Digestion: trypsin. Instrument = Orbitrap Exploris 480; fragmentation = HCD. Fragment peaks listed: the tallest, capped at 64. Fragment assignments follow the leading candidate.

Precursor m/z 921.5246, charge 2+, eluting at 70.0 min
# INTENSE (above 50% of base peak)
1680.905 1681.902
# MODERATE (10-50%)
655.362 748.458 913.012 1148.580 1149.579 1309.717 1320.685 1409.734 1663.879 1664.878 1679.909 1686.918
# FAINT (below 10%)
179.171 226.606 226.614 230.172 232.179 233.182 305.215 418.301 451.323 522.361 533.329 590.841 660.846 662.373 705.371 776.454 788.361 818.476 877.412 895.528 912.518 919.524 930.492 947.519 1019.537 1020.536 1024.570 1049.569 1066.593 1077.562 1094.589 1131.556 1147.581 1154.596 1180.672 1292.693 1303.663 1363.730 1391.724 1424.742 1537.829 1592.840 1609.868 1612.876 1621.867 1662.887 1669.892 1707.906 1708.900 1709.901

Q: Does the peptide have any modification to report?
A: Yes, namely a TMTpro tag on the N-terminus and a TMTpro tag on K10.

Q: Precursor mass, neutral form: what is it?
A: 1841.035 Da, calculated as (m/z − 1.00728) × 2.

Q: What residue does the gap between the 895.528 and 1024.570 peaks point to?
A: Gap: 129.042 | Match: glutamate (E) | Residue mass: 129.043

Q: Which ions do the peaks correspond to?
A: 305.215 -> intact tag, 418.301 -> b1, 451.323 -> y1, 522.361 -> y2, 533.329 -> b2, 590.841 -> y7++, 655.362 -> y8++, 660.846 -> b8++, 662.373 -> b3, 748.458 -> y4, 818.476 -> b4, 895.528 -> y5, 912.518 -> parent-H2O++, 913.012 -> parent-NH3++, 919.524 -> a5, 930.492 -> b5-NH3, 947.519 -> b5, 1024.570 -> y6, 1066.593 -> a6, 1077.562 -> b6-NH3, 1094.589 -> b6, 1180.672 -> y7, 1292.693 -> y8-NH3, 1303.663 -> b8-NH3, 1309.717 -> y8, 1320.685 -> b8, 1363.730 -> a9, 1391.724 -> b9, 1424.742 -> y9

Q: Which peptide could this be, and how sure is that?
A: [TMTpro]-LDEREFPEAK[TMTpro] (99%)

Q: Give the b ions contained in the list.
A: b1, b2, b3, b4, b5, b6, b8 and b9.

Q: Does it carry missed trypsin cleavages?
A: Cleavage was missed after R4, for a total of 1.